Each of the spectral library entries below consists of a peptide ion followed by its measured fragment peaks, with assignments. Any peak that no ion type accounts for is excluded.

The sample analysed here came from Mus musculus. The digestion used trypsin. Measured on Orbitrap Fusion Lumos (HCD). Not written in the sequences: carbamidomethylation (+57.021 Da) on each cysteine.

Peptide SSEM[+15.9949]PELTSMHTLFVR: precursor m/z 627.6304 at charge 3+
mz[157.060] = 8 <b2-H2O>, mz[175.070] = 9 <b2>,
mz[175.118] = 12 <y1>, mz[189.086] = 3 <internal-TS>,
mz[199.070] = 5 <internal-SE-H2O>, mz[199.106] = 17 <internal-PE-CO>,
mz[215.138] = 4 <internal-LT>, mz[217.081] = 4 <internal-SE>,
mz[227.101] = 44 <internal-PE>, mz[245.094] = 3 <internal-M[+15.9949]P>,
mz[259.073] = 14 <internal-EM[+15.9949]-H2O>, mz[274.186] = 5 <y2>,
mz[277.083] = 23 <internal-EM[+15.9949]>, mz[286.102] = 43 <b3-H2O>,
mz[304.112] = 26 <b3>, mz[340.185] = 20 <internal-PEL>,
mz[346.104] = 7 <internal-SEM[+15.9949]-H2O>, mz[364.115] = 4 <internal-SEM[+15.9949]>,
mz[374.136] = 5 <internal-EM[+15.9949]P>, mz[377.719] = 8 <y6-H2O²⁺>,
mz[386.725] = 12 <y6²⁺>, mz[421.253] = 16 <y3>,
mz[433.136] = 7 <b4-H2O>, mz[441.232] = 6 <internal-PELT>,
mz[451.147] = 9 <b4>, mz[452.245] = 4 <y7²⁺>,
mz[495.760] = 8 <y8²⁺>, mz[499.260] = 4 <internal-HTLF>,
mz[526.596] = 4 <y13³⁺>, mz[528.264] = 4 <internal-PELTS>,
mz[534.337] = 21 <y4>, mz[537.278] = 4 <y9-H2O²⁺>,
mz[546.284] = 16 <y9²⁺>, mz[593.820] = 8 <y10-H2O²⁺>,
mz[602.825] = 27 <y10²⁺>, mz[606.298] = 11 <precursor-CH4SO³⁺>,
mz[606.632] = 15 <precursor-CH4SO³⁺ M+1>, mz[635.383] = 52 <y5>,
mz[658.341] = 8 <y11-H2O²⁺>, mz[667.346] = 16 <y11²⁺>,
mz[706.867] = 20 <y12-H2O²⁺>, mz[715.872] = 100 <y12²⁺>,
mz[754.430] = 4 <y6-H2O>, mz[757.390] = 10 <y13-CH4SO²⁺>,
mz[772.441] = 49 <y6>, mz[780.383] = 4 <y13-H2O²⁺>,
mz[789.387] = 7 <y13²⁺>, mz[903.481] = 23 <y7>,
mz[914.405] = 3 <b9-CH4SO>, mz[972.501] = 3 <y8-H2O>,
mz[990.512] = 50 <y8>, mz[1045.443] = 8 <b10-CH4SO>,
mz[1073.549] = 4 <y9-H2O>, mz[1091.558] = 60 <y9>,
mz[1186.631] = 2 <y10-H2O>, mz[1187.629] = 3 <y10-H2O M+1>,
mz[1204.642] = 37 <y10>, mz[1315.674] = 2 <y11-H2O>,
mz[1333.684] = 14 <y11>, mz[1430.736] = 10 <y12>
How sure: 0.99

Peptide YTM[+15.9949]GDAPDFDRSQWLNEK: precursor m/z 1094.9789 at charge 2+
mz[159.090] = 4 <W immonium>, mz[205.063] = 7 <internal-M[+15.9949]G>,
mz[237.122] = 10 <a2>, mz[244.091] = 6 <internal-NE>,
mz[247.106] = 5 <b2-H2O>, mz[258.143] = 13 <y2-H2O>,
mz[265.117] = 9 <b2>, mz[276.154] = 12 <y2>,
mz[320.089] = 12 <internal-M[+15.9949]GD>, mz[373.170] = 15 <y3-NH3>,
mz[390.196] = 44 <y3>, mz[391.126] = 6 <internal-M[+15.9949]GDA>,
mz[394.141] = 8 <b3-H2O>, mz[412.152] = 5 <b3>,
mz[421.137] = 7 <internal-TM[+15.9949]GD>, mz[486.254] = 4 <y4-NH3>,
mz[503.280] = 23 <y4>, mz[520.201] = 6 <b5-CH4SO>,
mz[566.189] = 5 <b5-H2O>, mz[584.199] = 14 <b5>,
mz[591.238] = 10 <b6-CH4SO>, mz[627.241] = 5 <a6>,
mz[637.226] = 10 <b6-H2O>, mz[655.236] = 9 <b6>,
mz[661.825] = 4 <y10²⁺>, mz[689.358] = 16 <y5>,
mz[759.354] = 3 <y12-NH3²⁺>, mz[767.864] = 13 <y12²⁺>,
mz[794.870] = 4 <y13-NH3²⁺>, mz[803.382] = 51 <y13²⁺>,
mz[889.406] = 8 <y15²⁺>, mz[904.447] = 5 <y7>,
mz[930.924] = 16 <y16-CH4SO²⁺>, mz[954.414] = 3 <y16-NH3²⁺>,
mz[962.924] = 9 <y16²⁺>, mz[981.443] = 9 <y17-CH4SO²⁺>,
mz[1013.445] = 6 <y17²⁺>, mz[1043.522] = 3 <y8-NH3>,
mz[1060.548] = 25 <y8>, mz[1062.979] = 100 <precursor-CH4SO²⁺>,
mz[1085.972] = 8 <precursor-H2O²⁺>, mz[1086.472] = 14 <precursor-NH3²⁺>,
mz[1175.575] = 7 <y9>, mz[1305.616] = 3 <y10-NH3>,
mz[1322.642] = 28 <y10>, mz[1420.645] = 3 <y11-NH3>,
mz[1436.602] = 8 <b13-CH4SO>, mz[1516.711] = 5 <y12-H2O>,
mz[1517.699] = 21 <y12-NH3>, mz[1534.722] = 71 <y12>,
mz[1588.740] = 6 <y13-NH3>, mz[1605.758] = 31 <y13>,
mz[1622.682] = 8 <b14-CH4SO>, mz[1658.688] = 4 <a14>,
mz[1686.686] = 6 <b14>, mz[1720.786] = 4 <y14>,
mz[1735.765] = 13 <b15-CH4SO>, mz[1760.785] = 4 <y15-NH3>,
mz[1771.770] = 4 <a15>, mz[1777.806] = 18 <y15>,
mz[1799.763] = 8 <b15>, mz[1800.763] = 10 <b15 M+1>,
mz[1849.807] = 5 <b16-CH4SO>, mz[1913.804] = 4 <b16>
How sure: 0.99

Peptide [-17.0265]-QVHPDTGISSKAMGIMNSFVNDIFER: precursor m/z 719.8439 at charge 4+
mz[175.118] = 10 <y1>, mz[184.070] = 6 <internal-NS-H2O>,
mz[202.081] = 4 <internal-NS>, mz[207.111] = 9 <internal-SF-CO>,
mz[229.117] = 5 <internal-DI>, mz[235.106] = 10 <internal-SF>,
mz[246.089] = 6 <internal-MN>, mz[277.116] = 7 <internal-FE>,
mz[320.169] = 10 <a3>, mz[329.143] = 6 <internal-VND>,
mz[348.164] = 24 <b3>, mz[434.203] = 6 <y3-NH3>,
mz[451.227] = 27 <y3>, mz[560.242] = 6 <b5>,
mz[564.310] = 29 <y4>, mz[613.284] = 8 <b18³⁺>,
mz[679.337] = 28 <y5>, mz[753.369] = 15 <b15²⁺>,
mz[753.870] = 22 <b15²⁺ M+1>, mz[776.357] = 10 <y6-NH3>,
mz[793.378] = 100 <y6>, mz[818.891] = 10 <b16²⁺>,
mz[831.392] = 28 <b8>, mz[875.417] = 9 <y7-NH3>,
mz[892.445] = 69 <y7>, mz[900.413] = 5 <b9-H2O>,
mz[901.420] = 9 <b25³⁺>, mz[910.425] = 9 <b18-H2O²⁺>,
mz[910.920] = 17 <b18-NH3²⁺>, mz[918.426] = 19 <b9>,
mz[987.444] = 7 <b10-H2O>, mz[1005.456] = 8 <b10>,
mz[1022.484] = 12 <y8-NH3>, mz[1039.514] = 19 <y8>,
mz[1126.541] = 7 <y9>, mz[1133.547] = 8 <b11>,
mz[1223.570] = 5 <y10-NH3>, mz[1240.587] = 6 <y10>
How sure: 0.99